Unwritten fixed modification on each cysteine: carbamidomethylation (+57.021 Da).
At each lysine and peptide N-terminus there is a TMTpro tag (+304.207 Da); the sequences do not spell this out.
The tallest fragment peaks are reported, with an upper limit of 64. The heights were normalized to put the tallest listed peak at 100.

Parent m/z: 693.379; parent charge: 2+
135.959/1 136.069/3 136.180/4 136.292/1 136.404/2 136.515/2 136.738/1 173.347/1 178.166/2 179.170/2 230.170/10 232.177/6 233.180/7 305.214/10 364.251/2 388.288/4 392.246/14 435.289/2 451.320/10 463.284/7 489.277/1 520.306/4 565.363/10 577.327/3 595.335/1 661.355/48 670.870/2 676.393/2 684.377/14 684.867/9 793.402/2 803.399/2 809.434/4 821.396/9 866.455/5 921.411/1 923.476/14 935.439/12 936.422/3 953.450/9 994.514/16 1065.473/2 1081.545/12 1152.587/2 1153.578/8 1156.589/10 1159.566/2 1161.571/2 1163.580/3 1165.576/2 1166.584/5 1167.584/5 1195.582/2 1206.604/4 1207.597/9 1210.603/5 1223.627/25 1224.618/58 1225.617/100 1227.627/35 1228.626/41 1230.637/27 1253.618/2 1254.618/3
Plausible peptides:
1. SAGGDENK: confident, 99%
Mods: only the fixed ones
Calculated mass: 1384.7444 Da
Cleavages seen: 6 of 7
Protein: Signal recognition particle subunit SRP68 (Srp68, Q8BMA6)
Position in protein: 31-38
Taxon: Mus musculus
Neutral mass: 1384.743 Da
Peak assignments:
ion	m/z
cleaved tag	305.214
a1	364.251
b1	392.246
a2	435.289
y1	451.320
b2	463.284
b3	520.306
y2	565.363
b4	577.327
y3-H2O	676.393
parent-H2O++	684.377
parent-NH3++	684.867
a6	793.402
y4	809.434
b6	821.396
y5	866.455
y6	923.476
b7	935.439
y7	994.514

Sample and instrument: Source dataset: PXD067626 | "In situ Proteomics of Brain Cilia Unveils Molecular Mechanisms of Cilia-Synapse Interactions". The sample was taken from Mus musculus. Sample details: extract: streptavidin-enriched biotinylated proteins; fraction: fraction 2. Proteins were cut into peptides with trypsin. The fragmentation method was HCD.